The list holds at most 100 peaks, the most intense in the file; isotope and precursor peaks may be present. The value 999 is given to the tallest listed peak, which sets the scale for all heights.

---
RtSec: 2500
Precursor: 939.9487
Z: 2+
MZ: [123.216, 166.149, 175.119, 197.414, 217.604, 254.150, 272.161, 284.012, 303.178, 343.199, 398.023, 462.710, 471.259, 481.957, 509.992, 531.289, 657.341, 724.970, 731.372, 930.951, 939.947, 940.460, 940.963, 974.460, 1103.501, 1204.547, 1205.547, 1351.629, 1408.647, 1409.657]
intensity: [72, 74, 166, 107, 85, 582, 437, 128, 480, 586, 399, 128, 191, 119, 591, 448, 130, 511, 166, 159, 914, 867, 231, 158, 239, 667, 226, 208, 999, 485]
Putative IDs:
1. ASLAQGFTEDQAQ(deam)DIQR (95%)
Calculated monoisotopic mass: 1877.8755 Da
Taxon: Homo sapiens
Observed mass: 1877.883 Da
Order not shown by the fragments: A1-L3, D10-Q11, A12-Q13, D14-I15
What each peak is: y1 at 175.119; b3-H2O at 254.150; b3 at 272.161; y2 at 303.178; b4 at 343.199; b5 at 471.259; y4 at 531.289; b7-H2O at 657.341; y6 at 731.372; precursor-H2O^2+ at 930.951; precursor^2+ at 939.947; y8 at 974.460; y9 at 1103.501; y10 at 1204.547; y10 isotope at 1205.547; y11 at 1351.629; y12 at 1408.647; y12 isotope at 1409.657

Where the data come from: The sample was taken from Homo sapiens. Protease for the digest: trypsin. Fragmented using HCD.